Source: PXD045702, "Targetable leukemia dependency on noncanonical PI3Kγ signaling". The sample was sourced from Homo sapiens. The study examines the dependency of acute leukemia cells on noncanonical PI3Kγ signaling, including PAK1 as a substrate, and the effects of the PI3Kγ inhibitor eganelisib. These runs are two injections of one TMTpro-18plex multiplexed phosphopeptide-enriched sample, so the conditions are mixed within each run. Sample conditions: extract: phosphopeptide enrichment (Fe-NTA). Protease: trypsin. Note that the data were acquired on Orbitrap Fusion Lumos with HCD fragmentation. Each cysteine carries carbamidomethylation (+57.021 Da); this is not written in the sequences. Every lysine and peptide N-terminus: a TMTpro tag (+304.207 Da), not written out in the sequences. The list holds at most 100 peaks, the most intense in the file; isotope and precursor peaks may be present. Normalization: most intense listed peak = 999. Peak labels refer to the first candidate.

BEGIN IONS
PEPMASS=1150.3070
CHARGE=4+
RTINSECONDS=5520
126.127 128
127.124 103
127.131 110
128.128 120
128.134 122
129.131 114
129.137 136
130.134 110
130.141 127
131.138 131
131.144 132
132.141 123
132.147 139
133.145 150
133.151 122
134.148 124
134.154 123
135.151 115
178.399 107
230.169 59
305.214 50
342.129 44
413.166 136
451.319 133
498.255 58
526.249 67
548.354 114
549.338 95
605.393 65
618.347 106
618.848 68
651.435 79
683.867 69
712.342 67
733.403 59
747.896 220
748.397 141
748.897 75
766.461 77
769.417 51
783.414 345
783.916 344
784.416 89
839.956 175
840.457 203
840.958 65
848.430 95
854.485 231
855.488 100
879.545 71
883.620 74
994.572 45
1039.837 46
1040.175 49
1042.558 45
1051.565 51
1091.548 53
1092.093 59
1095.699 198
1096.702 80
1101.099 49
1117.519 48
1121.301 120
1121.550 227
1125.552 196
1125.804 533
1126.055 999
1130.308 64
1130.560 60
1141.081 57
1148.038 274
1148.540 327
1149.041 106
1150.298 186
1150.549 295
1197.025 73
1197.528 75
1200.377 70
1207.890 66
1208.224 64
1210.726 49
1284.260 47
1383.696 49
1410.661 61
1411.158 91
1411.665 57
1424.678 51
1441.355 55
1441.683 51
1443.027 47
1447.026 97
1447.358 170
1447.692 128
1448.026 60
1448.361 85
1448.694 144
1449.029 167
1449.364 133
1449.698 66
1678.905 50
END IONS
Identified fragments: 126.127: tag reporter; 127.124: tag reporter; 127.131: tag reporter; 128.128: tag reporter; 128.134: tag reporter; 129.131: tag reporter; 129.137: tag reporter; 130.134: tag reporter; 130.141: tag reporter; 131.138: tag reporter; 131.144: tag reporter; 132.141: tag reporter; 132.147: tag reporter; 133.145: tag reporter; 133.151: tag reporter; 134.148: tag reporter; 134.154: tag reporter; 135.151: tag reporter; 305.214: whole tag; 451.319: y1; 651.435: y3; 733.403: b4; 766.461: y4; 848.430: b5; 879.545: y5; 994.572: y6; 1125.804: precursor-H3PO4^4; 1126.055: precursor-H3PO4^4 isotope; 1150.298: precursor^4; 1150.549: precursor^4 isotope; 1383.696: y9
Best candidate: LAEDDWTGMES(ph)EEENKKDDEEMDIDTVK
ID confidence: high, 90%
Alternatives: LAEDDWT(ph)GMESEEENKKDDEEMDIDTVK, very low, 5%
The fragments leave the site open.
Chemical formula: C167[13C]28H310N37[15N]8O74PS2 | Monoisotopic mass: 4597.1759 Da | Error: +5.0 ppm | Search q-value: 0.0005 | Organism: Homo sapiens | Order not shown by the fragments: L1-D4, W6-D19, E20-M22, T26-V27